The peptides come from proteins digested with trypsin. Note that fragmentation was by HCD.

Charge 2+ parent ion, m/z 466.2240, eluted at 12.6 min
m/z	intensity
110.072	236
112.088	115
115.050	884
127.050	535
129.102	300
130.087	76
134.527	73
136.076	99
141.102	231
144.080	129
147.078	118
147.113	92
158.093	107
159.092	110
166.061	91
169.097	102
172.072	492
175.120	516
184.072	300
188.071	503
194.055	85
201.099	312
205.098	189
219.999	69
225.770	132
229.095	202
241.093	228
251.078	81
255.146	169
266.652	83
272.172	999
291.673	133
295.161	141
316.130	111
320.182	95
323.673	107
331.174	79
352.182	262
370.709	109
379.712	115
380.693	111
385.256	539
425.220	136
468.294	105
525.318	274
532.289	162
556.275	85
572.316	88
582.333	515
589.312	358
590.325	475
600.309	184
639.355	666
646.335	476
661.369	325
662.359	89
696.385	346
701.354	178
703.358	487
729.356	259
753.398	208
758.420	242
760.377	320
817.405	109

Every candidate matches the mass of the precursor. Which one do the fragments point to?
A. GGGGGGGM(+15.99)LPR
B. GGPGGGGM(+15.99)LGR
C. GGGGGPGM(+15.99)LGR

A, sequence GGGGGGGM(+15.99)LPR.

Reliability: 0.99
Peak identities:
m/z 112.088: imm R-NH3
m/z 115.050: b2
m/z 158.093: y1-NH3
m/z 172.072: b3
m/z 175.120: y1
m/z 201.099: a4
m/z 229.095: b4
m/z 255.146: y2-NH3
m/z 272.172: y2
m/z 291.673: y6-CH4SO++
m/z 295.161: y5++
m/z 320.182: y7-CH4SO++
m/z 323.673: y6++
m/z 352.182: y7++
m/z 380.693: y8++
m/z 385.256: y3
m/z 468.294: y4-CH4SO
m/z 525.318: y5-CH4SO
m/z 532.289: y4
m/z 582.333: y6-CH4SO
m/z 589.312: y5
m/z 639.355: y7-CH4SO
m/z 646.335: y6
m/z 696.385: y8-CH4SO
m/z 703.358: y7
m/z 753.398: y9-CH4SO
m/z 760.377: y8
m/z 817.405: y9